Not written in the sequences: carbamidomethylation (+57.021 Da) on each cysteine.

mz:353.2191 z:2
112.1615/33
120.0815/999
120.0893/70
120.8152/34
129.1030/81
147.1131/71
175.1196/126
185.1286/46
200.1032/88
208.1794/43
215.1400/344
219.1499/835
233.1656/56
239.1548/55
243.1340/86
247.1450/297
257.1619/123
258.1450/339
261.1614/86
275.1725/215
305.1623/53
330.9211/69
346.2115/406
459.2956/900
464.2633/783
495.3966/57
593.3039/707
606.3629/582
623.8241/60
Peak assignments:
| m/z | ion |
|---|---|
| 147.1131 | y1+ |
| 275.1725 | y2+ |
| 346.2115 | y3+ |
| 459.2956 | y4+ |
| 606.3629 | y5+ |
| 247.1450 | b2+ |
| 129.1030 | y1-H2O+ |
| 257.1619 | y2-H2O+ |
| 258.1450 | y2-NH3+ |
| 219.1499 | a2+ |
| 185.1286 | int LA |
| 200.1032 | int AQ |
| 233.1656 | int FL-CO |
| 261.1614 | int FL |
| 120.0815 | imm F |
Plausible peptides: {"VFLAQK": "99%"}
Theoretical neutral mass: 704.4221 Da; Error: +2.2 ppm; Explained intensity: 67%; Cleavages seen: 5 of 5; Neutral mass: 704.424 Da

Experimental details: The sample under study is from Homo sapiens. Note that fragmentation was by HCD.